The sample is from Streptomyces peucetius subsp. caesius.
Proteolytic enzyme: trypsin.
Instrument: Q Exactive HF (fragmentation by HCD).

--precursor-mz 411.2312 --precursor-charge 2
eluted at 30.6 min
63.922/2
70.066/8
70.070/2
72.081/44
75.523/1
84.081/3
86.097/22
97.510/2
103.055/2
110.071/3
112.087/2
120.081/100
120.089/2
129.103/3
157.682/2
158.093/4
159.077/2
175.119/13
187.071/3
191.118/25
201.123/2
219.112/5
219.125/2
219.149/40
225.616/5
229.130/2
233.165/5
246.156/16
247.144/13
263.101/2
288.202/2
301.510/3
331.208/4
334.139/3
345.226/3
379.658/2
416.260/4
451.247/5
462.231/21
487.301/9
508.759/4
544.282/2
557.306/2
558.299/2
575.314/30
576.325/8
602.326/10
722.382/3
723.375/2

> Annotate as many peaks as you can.
72.081  imm. V
86.097  imm. L/I
112.087  imm. R-NH3
120.081  imm. F
158.093  y1-NH3
175.119  y1
201.123  internal-LS
219.149  a2
246.156  y2
247.144  b2
462.231  y4
557.306  y5-H2O
575.314  y5
722.382  y6

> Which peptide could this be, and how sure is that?
VFLSEAR (98%)